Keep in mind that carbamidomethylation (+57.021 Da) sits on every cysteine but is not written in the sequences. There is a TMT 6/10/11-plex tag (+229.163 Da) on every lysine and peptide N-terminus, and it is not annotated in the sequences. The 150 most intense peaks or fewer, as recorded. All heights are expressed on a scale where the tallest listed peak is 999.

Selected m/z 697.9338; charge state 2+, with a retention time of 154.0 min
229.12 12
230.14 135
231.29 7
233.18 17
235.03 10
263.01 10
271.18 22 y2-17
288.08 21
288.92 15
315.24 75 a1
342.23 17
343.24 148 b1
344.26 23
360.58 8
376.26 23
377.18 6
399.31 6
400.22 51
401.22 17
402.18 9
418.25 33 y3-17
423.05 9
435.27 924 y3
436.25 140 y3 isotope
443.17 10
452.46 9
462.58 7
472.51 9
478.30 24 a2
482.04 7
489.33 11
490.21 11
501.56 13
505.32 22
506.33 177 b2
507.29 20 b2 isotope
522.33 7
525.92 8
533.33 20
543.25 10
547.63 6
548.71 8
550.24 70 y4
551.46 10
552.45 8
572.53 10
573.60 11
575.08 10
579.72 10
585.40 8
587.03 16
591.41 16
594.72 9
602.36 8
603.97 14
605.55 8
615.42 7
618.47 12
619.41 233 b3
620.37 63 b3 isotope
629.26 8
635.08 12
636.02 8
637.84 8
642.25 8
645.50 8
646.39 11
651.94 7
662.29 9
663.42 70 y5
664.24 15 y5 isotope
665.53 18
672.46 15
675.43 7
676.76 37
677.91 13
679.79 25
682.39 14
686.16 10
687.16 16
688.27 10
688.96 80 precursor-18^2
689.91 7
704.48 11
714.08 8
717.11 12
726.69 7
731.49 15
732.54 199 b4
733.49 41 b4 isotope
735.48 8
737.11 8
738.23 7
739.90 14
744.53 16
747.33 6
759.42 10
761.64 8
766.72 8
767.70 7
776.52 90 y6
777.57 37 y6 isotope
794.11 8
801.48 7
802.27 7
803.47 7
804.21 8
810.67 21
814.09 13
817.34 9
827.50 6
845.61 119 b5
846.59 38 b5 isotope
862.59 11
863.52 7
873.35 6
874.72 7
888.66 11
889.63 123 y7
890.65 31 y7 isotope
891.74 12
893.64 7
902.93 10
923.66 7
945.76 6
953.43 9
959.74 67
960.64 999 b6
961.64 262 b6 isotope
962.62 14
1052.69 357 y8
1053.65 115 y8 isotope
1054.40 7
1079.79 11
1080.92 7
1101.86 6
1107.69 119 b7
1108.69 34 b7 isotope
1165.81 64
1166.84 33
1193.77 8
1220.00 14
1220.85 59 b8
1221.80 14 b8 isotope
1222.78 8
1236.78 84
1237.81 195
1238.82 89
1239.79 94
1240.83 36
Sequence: LYLILDFLR
How sure: confident
Runners-up: none
Modified residues: only the fixed ones; Elemental formula: C66[13C]4H112N13[15N]O15; Precursor error: -0.4 ppm; Explained intensity: 70%; Bond coverage: 8 of 8; Precursor neutral mass: 1393.853 Da; Order not shown by the fragments: none

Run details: The analysed material came from Homo sapiens. The study used BioID2 proximity labeling in intact cells to find proteins that selectively interact with the GTP-bound (active) form of Gαi1. Biotinylated proteins from cells expressing BioID2-tagged Gαi1 constructs, including a constitutively active mutant, were compared by TMT 10-plex quantitative proteomics. All conditions are multiplexed in one pooled, fractionated sample. The peptides come from proteins digested with trypsin. Acquisition details: instrument Orbitrap Fusion, fragmentation CID. The fragment scans are low resolution (about ±0.5 m/z).